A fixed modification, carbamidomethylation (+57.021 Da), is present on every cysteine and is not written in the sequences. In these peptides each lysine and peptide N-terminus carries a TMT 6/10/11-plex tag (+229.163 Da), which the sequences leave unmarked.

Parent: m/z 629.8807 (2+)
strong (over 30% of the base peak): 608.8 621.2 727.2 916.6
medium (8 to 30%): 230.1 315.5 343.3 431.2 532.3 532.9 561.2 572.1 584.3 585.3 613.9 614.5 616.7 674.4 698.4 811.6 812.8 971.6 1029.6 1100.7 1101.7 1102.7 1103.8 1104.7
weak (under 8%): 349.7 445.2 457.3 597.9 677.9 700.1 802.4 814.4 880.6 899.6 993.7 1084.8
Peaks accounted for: y4 (561.2) | y5 (674.4) | y6 (802.4) | y7 (916.6) | b1 (343.3) | b2 (457.3) | b3 (585.3) | b4 (698.4) | b5 (811.6) | b6 (971.6) | b7 (1084.8) | y3-NH3 (431.2) | y7-NH3 (899.6) | p-H2O(2+) (621.2)
Leading candidate: INQIICIR
Match probability: 99%
PTMs: only the fixed ones; Elemental formula: C52[13C]4H100N15[15N]O14S; Mass error: +3.0 ppm; Intensity explained: 41%; Bonds covered: 7 of 7; Protein: Uncharacterized protein (PAPYR_1131, A0ABQ8UYL6); Location: 104-111; Neutral mass: 1257.747 Da; Stretches of unproven order: none

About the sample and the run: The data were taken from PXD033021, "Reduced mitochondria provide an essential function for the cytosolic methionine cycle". The sample comes from Paratrimastix pyriformis. The proteins were cleaved with trypsin. Acquisition: CID on Orbitrap Fusion. Fragment tolerance: 0.5 m/z.